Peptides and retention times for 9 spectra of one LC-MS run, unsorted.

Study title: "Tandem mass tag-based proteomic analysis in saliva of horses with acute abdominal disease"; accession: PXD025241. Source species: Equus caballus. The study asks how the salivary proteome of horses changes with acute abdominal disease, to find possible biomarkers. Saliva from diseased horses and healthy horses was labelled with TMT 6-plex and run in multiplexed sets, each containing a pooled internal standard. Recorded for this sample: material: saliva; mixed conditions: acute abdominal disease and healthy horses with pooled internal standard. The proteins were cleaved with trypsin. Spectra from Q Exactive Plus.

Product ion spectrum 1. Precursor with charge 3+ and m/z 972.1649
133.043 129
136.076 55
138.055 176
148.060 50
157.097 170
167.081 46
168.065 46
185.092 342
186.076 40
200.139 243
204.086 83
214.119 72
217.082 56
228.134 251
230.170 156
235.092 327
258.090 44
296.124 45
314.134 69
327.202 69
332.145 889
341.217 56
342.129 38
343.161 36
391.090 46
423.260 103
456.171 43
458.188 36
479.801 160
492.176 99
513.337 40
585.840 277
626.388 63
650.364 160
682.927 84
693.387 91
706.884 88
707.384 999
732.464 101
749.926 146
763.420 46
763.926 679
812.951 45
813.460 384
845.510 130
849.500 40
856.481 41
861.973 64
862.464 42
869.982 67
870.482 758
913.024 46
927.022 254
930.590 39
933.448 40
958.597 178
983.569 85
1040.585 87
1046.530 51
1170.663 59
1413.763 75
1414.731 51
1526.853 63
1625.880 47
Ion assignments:
mz,ion
148.060,y1
235.092,y2
332.145,y3
492.176,y4
845.510,b3
423.260,b3 2+
958.597,b4
479.801,b4 2+
585.840,b6 2+
650.364,b7 2+
1413.763,b8
707.384,b8 2+
1526.853,b9
763.926,b9 2+
813.460,b10 2+
870.482,b11 2+
927.022,b12 2+
983.569,b13 2+
1040.585,b14 2+
217.082,y2-H2O
314.134,y3-H2O
861.973,b11-NH3 2+
157.097,internal PS-CO
167.081,internal PS-H2O
185.092,internal PS
200.139,internal NI-CO
214.119,internal VN
228.134,internal NI
258.090,internal C[Carbamidomethyl]P
327.202,internal NIV
341.217,internal NII
342.129,internal PDE
343.161,internal NID
391.090,internal DDC[Carbamidomethyl]
456.171,internal PDEN
458.188,internal NIDD
133.043,imm C(cam)
230.170,tag ion
Shortlist:
* [TMT6plex]-EK[TMT6plex]EIPDENIVNIINIDDC[Carbamidomethyl]PSE, 0.99
Retention time: 99.6 min

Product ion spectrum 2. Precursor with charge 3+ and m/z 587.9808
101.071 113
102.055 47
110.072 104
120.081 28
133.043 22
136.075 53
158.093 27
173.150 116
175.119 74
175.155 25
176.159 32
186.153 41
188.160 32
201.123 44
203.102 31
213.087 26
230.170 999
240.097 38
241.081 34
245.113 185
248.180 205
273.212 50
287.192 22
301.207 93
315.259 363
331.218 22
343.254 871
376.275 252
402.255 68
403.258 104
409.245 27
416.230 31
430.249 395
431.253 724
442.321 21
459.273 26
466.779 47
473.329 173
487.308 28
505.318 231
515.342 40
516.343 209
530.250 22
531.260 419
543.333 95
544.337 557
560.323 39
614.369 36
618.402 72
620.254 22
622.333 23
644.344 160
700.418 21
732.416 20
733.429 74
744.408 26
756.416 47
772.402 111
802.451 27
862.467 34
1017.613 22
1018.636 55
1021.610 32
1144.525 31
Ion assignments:
mz,ion
376.275,y1
505.318,y2
618.402,y3
733.429,y4
862.467,y5
287.192,b1
416.230,b2
531.260,b3
644.344,b4
772.402,b5
1144.525,b8
487.308,y2-H2O
744.408,a5
101.071,imm Q
102.055,imm E
230.170,tag ion
Shortlist:
* [TMT6plex]-GEDIQQEDIEK[TMT6plex], 0.99
Retention time: 62.3 min

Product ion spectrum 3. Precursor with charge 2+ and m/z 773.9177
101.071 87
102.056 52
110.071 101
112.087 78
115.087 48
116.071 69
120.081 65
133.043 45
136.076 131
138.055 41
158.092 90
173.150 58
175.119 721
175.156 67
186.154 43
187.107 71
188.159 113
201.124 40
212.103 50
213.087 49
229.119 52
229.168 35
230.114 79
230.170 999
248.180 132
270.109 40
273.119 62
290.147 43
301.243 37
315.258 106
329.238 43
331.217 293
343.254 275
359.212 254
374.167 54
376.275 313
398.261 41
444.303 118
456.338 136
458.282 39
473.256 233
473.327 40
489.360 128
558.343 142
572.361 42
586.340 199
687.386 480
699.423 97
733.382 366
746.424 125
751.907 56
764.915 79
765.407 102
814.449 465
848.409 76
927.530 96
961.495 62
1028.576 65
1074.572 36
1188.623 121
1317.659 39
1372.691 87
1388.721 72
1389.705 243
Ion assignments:
mz,ion
175.119,y1
290.147,y2
733.382,y6
848.409,y7
961.495,y8
1074.572,y9
1188.623,y10
359.212,b1
473.256,b2
586.340,b3
699.423,b4
814.449,b5
927.530,b6
1028.576,b7
158.092,y1-NH3
273.119,y2-NH3
374.167,y3-NH3
331.217,a1
558.343,a3
764.915,prec-H2O 2+
765.407,prec-NH3 2+
201.124,internal ID-CO
212.103,internal TQ-H2O
229.119,internal ID
230.114,internal TQ
101.071,imm Q
102.056,imm E
112.087,imm R-NH3
230.170,tag ion
Shortlist:
* [TMT6plex]-ENIIDLTQTDR, 0.99
Retention time: 79.4 min

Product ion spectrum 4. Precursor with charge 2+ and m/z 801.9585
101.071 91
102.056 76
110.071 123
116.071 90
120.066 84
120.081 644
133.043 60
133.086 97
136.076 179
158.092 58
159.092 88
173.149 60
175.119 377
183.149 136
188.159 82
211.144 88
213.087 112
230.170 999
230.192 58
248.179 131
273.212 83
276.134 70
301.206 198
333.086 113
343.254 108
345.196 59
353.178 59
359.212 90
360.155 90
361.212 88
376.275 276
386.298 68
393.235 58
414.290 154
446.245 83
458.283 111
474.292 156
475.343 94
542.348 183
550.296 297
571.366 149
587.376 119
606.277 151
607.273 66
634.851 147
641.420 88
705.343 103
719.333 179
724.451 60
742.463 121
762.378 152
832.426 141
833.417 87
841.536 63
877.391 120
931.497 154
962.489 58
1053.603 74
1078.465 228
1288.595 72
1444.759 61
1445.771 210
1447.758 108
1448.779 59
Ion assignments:
mz,ion
175.119,y1
550.296,y4
762.378,y6
962.489,y8
301.206,b1
414.290,b2
542.348,b3
641.420,b4
742.463,b5
841.536,b6
1053.603,b8
158.092,y1-NH3
724.451,b5-H2O
273.212,a1
386.298,a2
360.155,internal PDF
101.071,imm Q
120.081,imm F
230.170,tag ion
Shortlist:
* [TMT6plex]-ALQVTVPDFLDR, 0.99
Retention time: 99.7 min

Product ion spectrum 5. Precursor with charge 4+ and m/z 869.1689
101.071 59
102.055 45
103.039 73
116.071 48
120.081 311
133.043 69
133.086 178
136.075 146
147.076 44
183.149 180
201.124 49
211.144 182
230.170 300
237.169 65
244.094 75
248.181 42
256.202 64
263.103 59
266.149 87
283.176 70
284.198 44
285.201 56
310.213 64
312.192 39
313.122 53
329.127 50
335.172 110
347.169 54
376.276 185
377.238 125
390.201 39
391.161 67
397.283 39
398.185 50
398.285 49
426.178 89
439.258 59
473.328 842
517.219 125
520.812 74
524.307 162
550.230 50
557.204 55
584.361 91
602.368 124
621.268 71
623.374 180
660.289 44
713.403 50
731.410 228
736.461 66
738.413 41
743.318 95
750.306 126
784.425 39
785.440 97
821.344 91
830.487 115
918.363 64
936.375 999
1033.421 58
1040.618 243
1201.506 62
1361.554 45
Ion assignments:
mz,ion
376.276,y1
473.328,y2
237.169,y2 2+
602.368,y3
731.410,y4
830.487,y5
1040.618,y7
520.812,y7 2+
390.201,b1
550.230,b2
621.268,b3
750.306,b4
821.344,b5
936.375,b6
1033.421,b7
1201.506,b9
1361.554,b10
584.361,y3-H2O
713.403,y4-H2O
918.363,b6-H2O
183.149,internal PL-CO
201.124,internal TV
211.144,internal PL
244.094,internal DQ
263.103,internal FD
266.149,internal PPA
310.213,internal PLV
312.192,internal TPL
329.127,internal PAC[Carbamidomethyl]
391.161,internal FDQ
426.178,internal PPAC[Carbamidomethyl]
101.071,imm Q
102.055,imm E
120.081,imm F
133.043,imm C(cam)
136.075,imm Y
230.170,tag ion
Shortlist:
* [TMT6plex]-C[Carbamidomethyl]C[Carbamidomethyl]AEADPPAC[Carbamidomethyl]YATVFDQFTPLVEEPK[TMT6plex], 0.99
Retention time: 109.4 min

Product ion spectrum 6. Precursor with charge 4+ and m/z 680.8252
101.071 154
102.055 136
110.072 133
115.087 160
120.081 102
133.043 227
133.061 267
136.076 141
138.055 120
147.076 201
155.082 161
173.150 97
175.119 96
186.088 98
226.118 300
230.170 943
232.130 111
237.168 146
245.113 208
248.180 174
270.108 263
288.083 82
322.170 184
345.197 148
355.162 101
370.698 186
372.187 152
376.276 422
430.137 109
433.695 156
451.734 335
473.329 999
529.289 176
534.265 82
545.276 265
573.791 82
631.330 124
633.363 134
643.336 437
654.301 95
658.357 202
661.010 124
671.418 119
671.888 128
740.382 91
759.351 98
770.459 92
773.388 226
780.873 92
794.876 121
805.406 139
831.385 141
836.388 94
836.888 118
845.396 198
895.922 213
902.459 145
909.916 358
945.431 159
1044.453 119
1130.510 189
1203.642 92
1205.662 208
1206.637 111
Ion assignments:
mz,ion
376.276,y1
473.329,y2
237.168,y2 2+
633.363,y3
805.406,y5
902.459,y6
451.734,y6 2+
654.301,y16 3+
573.791,b7 2+
759.351,b11 2+
794.876,b12 2+
845.396,b13 2+
909.916,b14 2+
836.388,b13-H2O 2+
836.888,b13-NH3 2+
270.108,internal PGD
430.137,internal PGDC[Carbamidomethyl]
101.071,imm Q
102.055,imm E
133.043,imm C(cam)
230.170,tag ion
Shortlist:
* [TMT6plex]-SWQEETRPGC[Carbamidomethyl]GATEPGDC[Carbamidomethyl]PK[TMT6plex], 0.99
Retention time: 60.9 min

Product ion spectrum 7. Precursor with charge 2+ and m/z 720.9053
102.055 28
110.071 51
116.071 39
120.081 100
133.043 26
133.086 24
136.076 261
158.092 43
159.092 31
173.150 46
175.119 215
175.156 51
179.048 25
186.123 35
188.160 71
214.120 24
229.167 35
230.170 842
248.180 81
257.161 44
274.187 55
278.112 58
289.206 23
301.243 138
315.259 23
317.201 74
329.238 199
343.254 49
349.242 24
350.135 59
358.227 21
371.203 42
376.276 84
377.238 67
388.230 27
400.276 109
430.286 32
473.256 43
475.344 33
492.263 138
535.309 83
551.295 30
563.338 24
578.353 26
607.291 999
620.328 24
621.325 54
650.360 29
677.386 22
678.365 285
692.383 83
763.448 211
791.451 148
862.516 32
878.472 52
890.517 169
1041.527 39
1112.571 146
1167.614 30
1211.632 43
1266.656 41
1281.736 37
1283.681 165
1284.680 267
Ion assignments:
mz,ion
175.119,y1
274.187,y2
388.230,y3
551.295,y4
650.360,y5
763.448,y6
878.472,y7
1041.527,y8
1112.571,y9
329.238,b1
400.276,b2
563.338,b3
678.365,b4
791.451,b5
890.517,b6
1167.614,b8
158.092,y1-NH3
257.161,y2-NH3
371.203,y3-NH3
301.243,a1
350.135,internal AYD
136.076,imm Y
230.170,tag ion
Shortlist:
* [TMT6plex]-VAYDLVYNVR, 0.99
Retention time: 85.9 min

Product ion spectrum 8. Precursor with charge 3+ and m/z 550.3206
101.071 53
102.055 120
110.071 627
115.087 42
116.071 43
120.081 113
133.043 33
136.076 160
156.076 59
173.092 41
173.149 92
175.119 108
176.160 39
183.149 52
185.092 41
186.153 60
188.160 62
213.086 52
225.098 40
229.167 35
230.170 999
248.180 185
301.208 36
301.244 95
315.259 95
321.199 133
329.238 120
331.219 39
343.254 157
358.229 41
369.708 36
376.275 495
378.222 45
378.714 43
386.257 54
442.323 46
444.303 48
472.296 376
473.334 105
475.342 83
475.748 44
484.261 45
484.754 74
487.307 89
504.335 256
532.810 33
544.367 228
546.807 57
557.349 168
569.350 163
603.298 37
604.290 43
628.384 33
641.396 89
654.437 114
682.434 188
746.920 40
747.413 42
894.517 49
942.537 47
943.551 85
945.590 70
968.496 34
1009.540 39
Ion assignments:
mz,ion
376.275,y1
504.335,y2
641.396,y3
321.199,y3 2+
378.222,y4 2+
484.261,y6 2+
343.254,b1
472.296,b2
569.350,b3
682.434,b4
894.517,b6
487.307,y2-NH3
369.708,y4-NH3 2+
475.748,y6-NH3 2+
315.259,a1
444.303,a2
654.437,a4
185.092,internal PD-CO
213.086,internal PD
101.071,imm Q
102.055,imm E
110.071,imm H
230.170,tag ion
Shortlist:
* [TMT6plex]-IEPIPDNHQK[TMT6plex], 0.99
Retention time: 62.2 min

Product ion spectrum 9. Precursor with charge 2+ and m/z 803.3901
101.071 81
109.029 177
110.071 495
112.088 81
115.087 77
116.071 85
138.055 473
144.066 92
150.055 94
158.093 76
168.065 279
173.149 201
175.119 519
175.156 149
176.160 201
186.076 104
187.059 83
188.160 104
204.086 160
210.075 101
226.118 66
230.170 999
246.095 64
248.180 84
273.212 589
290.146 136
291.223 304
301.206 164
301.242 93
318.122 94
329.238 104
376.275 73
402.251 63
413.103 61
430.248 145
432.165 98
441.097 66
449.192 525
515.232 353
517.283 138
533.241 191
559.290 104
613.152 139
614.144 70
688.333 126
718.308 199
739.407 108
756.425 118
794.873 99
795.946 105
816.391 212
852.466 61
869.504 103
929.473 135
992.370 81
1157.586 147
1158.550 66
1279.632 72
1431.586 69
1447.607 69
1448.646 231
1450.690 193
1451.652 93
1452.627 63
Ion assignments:
mz,ion
175.119,y1
449.192,y3
301.206,b1
430.248,b2
559.290,b3
688.333,b4
816.391,b5
929.473,b6
1157.586,b8
158.093,y1-NH3
318.122,y2-NH3
432.165,y3-NH3
273.212,a1
402.251,a2
794.873,prec-NH3 2+
101.071,imm Q
112.088,imm R-NH3
230.170,tag ion
Shortlist:
* [TMT6plex]-AEEEQLLDNC[Carbamidomethyl]R, 0.99
Retention time: 64.8 min